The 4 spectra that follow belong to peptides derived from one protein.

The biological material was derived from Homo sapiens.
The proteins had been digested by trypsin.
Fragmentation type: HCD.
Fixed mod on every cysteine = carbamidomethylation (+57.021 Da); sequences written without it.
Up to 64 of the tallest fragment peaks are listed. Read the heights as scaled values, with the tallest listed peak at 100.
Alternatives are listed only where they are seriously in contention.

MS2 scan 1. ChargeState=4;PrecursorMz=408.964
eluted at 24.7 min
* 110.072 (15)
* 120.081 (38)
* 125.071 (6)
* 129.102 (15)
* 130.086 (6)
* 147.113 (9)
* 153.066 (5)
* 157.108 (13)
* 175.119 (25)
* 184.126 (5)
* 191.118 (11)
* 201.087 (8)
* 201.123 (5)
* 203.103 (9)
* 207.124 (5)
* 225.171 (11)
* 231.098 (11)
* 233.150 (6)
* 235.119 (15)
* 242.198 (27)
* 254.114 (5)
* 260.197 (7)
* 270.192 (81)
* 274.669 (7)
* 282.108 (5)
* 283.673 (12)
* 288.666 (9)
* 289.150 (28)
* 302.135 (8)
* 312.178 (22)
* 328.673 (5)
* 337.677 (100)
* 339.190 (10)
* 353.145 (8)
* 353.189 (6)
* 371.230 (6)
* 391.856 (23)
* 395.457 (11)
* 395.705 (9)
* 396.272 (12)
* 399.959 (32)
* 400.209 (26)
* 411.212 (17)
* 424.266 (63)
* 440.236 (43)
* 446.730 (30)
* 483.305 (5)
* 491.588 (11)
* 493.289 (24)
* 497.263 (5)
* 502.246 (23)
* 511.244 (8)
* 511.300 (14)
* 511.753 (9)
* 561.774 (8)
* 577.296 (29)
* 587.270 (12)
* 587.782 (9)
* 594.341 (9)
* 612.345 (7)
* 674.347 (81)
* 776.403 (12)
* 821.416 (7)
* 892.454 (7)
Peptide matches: {"RIPGSTEAFPHQHR": "very strong"}
Peak labels: y1 +R = 175.12; y2 +H = 312.18; y3 +Q = 440.24; y4 +H = 577.30; y4²⁺ = 289.15; y5 +P = 674.35; y5²⁺ = 337.68; y6 +F = 821.42; y6²⁺ = 411.21; y7 +A = 892.45; y7²⁺ = 446.73; y9²⁺ +TE = 561.77; b2 +RI = 270.19; b3²⁺ +P = 184.13; b4 +G = 424.27; b5 +S = 511.30; b6 +T = 612.35; y1-H2O = 157.11; y8-H2O²⁺ = 502.25; b5-H2O = 493.29; b6-H2O = 594.34; a2 = 242.20; a4 = 396.27; a5 = 483.31; int. EA = 201.09; int. TE-CO = 203.10; int. PH-CO = 207.12; int. TE = 231.10; int. PH = 235.12; int. TEA = 302.14; H immonium = 110.07; F immonium = 120.08

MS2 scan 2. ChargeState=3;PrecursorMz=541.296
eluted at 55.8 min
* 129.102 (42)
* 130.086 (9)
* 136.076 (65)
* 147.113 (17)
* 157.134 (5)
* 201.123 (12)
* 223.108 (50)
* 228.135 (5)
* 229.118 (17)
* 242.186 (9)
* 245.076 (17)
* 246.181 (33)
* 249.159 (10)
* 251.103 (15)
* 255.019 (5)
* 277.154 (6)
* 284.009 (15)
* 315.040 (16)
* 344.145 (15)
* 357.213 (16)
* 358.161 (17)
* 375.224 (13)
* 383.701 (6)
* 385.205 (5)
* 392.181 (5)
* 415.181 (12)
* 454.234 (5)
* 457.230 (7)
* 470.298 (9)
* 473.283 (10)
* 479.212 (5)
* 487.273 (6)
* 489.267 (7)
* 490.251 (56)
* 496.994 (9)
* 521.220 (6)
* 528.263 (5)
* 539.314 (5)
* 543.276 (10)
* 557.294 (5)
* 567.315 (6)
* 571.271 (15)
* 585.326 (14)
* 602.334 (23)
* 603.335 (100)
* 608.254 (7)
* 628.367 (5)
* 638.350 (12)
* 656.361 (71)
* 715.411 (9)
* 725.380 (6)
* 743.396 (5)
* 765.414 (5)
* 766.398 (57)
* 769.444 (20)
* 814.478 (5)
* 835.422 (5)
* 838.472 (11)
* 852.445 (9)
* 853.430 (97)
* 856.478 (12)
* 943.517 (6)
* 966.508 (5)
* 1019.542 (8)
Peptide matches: {"LKVEDALSYLDQ[Deamidated]VK": "very strong"}
Peak labels: y1 +K = 147.11; y2 +V = 246.18; y3 +Q[Deamidated] = 375.22; y4 +D = 490.25; y5 +L = 603.34; y6 +Y = 766.40; y6²⁺ = 383.70; y7 +S = 853.43; y8 +L = 966.51; b2 +LK = 242.19; b4 +VE = 470.30; b5 +D = 585.33; b6 +A = 656.36; b7 +L = 769.44; b8 +S = 856.48; b9 +Y = 1019.54; y1-H2O = 129.10; y1-NH3 = 130.09; y3-H2O = 357.21; y7-H2O = 835.42; b5-H2O = 567.32; b6-H2O = 638.35; b8-H2O = 838.47; a6 = 628.37; int. LS = 201.12; int. SY-CO = 223.11; int. VE = 229.12; int. ED = 245.08; int. YL-CO = 249.16; int. SY = 251.10; int. YL = 277.15; int. VED = 344.15; int. LDQ[Deamidated] = 358.16; int. YLD = 392.18; int. VEDA = 415.18; int. LDQ[Deamidated]V = 457.23; int. SYLD = 479.21; int. YLDQ[Deamidated] = 521.22; Y immonium = 136.08

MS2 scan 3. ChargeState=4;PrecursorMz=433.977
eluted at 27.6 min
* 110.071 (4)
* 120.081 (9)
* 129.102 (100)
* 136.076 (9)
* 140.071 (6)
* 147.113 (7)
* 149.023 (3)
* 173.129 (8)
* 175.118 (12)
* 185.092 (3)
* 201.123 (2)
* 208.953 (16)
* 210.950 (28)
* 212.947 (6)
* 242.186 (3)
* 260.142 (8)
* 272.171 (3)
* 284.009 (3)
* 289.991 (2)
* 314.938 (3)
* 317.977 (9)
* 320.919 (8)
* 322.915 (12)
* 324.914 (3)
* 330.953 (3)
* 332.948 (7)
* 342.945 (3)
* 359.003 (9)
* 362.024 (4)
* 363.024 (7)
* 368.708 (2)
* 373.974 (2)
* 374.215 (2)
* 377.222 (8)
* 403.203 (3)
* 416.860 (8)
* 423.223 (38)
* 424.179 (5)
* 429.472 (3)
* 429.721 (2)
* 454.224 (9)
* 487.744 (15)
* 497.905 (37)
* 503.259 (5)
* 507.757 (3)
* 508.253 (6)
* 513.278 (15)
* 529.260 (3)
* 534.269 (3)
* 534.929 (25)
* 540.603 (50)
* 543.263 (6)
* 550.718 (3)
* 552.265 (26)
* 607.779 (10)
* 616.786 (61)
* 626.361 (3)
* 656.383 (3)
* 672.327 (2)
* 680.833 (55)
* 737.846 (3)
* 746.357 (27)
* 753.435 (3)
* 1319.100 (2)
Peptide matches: {"LKMKEEEWREAQR": "very strong"}
Peak labels: y1 +R = 175.12; y3 +AQ = 374.22; y4 +E = 503.26; y6²⁺ +WR = 423.22; y7²⁺ +E = 487.74; y8²⁺ +E = 552.27; y9²⁺ +E = 616.79; y10²⁺ +K = 680.83; y10³⁺ = 454.22; y11²⁺ +M = 746.36; y11³⁺ = 497.91; y12³⁺ +K = 540.60; b2 +LK = 242.19; y8-H2O²⁺ = 543.26; y9-H2O²⁺ = 607.78; y10-NH3²⁺ = 672.33; y11-NH3²⁺ = 737.85; b8-NH3²⁺ = 529.26; precursor-H2O⁴⁺ = 429.47; precursor-NH3⁴⁺ = 429.72; int. KM = 260.14

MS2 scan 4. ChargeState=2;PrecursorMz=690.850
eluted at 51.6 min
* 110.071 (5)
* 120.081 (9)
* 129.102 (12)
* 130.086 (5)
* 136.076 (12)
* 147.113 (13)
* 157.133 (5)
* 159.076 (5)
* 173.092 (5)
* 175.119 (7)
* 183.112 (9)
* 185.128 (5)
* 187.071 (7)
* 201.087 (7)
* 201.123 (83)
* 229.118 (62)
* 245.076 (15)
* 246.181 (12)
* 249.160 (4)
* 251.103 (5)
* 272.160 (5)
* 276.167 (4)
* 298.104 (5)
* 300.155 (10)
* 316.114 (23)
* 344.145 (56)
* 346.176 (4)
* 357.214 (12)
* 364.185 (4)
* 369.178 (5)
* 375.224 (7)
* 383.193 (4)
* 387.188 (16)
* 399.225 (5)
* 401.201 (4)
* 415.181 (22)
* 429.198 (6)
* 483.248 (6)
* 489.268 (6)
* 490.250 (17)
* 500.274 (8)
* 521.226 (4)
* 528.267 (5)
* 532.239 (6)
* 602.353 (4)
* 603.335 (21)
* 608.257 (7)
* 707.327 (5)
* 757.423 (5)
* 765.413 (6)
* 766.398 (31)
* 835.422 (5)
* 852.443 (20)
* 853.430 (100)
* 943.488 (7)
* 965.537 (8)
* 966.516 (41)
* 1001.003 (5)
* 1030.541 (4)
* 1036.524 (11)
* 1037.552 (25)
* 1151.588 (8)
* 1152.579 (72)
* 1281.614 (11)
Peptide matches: {"VEDALSYLDQ[Deamidated]VK": "very strong"}
Peak labels: y1 +K = 147.11; y2 +V = 246.18; y3 +Q[Deamidated] = 375.22; y4 +D = 490.25; y5 +L = 603.34; y6 +Y = 766.40; y7 +S = 853.43; y8 +L = 966.52; y9 +A = 1037.55; y10 +D = 1152.58; y11 +E = 1281.61; b2 +VE = 229.12; b3 +D = 344.15; b4 +A = 415.18; b5 +L = 528.27; y1-H2O = 129.10; y1-NH3 = 130.09; y3-H2O = 357.21; y7-H2O = 835.42; a2 = 201.12; a4 = 387.19; a5 = 500.27; int. AL-CO = 157.13; int. DA-CO = 159.08; int. AL = 185.13; int. DA = 187.07; int. ED = 245.08; int. SY = 251.10; int. ALS = 272.16; int. EDA-H2O = 298.10; int. DAL = 300.16; int. EDA = 316.11; int. LSY-H2O = 346.18; int. LSY = 364.19; int. EDAL = 429.20; int. YLDQ[Deamidated] = 521.23; Y immonium = 136.08

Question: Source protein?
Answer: Paired amphipathic helix protein Sin3a (SIN3A, Q96ST3).

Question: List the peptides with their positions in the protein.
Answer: RIPGSTEAFPHQHR (19-32), LKVEDALSYLDQVK (121-134), VEDALSYLDQVK (123-134), LKMKEEEWREAQR (699-711).

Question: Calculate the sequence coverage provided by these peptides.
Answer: That is 41 of 1273 residues, so 3%.